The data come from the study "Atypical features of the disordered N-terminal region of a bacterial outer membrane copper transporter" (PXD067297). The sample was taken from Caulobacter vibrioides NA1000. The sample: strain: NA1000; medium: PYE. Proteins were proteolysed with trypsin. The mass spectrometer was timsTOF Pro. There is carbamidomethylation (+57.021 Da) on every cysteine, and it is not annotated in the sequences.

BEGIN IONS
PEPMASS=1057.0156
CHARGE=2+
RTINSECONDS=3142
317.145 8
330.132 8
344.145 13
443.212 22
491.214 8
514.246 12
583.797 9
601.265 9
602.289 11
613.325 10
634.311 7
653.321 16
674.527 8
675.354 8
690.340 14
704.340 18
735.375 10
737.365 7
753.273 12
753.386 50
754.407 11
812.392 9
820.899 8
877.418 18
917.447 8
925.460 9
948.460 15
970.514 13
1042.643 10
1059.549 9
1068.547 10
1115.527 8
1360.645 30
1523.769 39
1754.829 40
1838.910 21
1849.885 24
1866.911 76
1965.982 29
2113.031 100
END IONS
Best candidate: THVNSLTPSDITSAVDDIVE - probable
Modifications: none
Theoretical neutral mass: 2112.0223 Da
Error: -2.7 ppm
Backbone bonds with an ion: 6 of 19
Precursor neutral mass: 2112.017 Da
Termini: one end was not made by the enzyme
Peak labels: 330.132 [int. VDD]; 344.145 [int. DDI]; 443.212 [int. VDDI]; 704.340 [b14-NH3++]; 735.375 [b7-H2O]; 753.386 [b7]; 877.418 [b17++]; 948.460 [y9]; 1360.645 [y13]; 1523.769 [b15]; 1838.910 [a18]; 1849.885 [b18-NH3]; 1866.911 [b18]; 1965.982 [b19]; 2113.031 [precursor]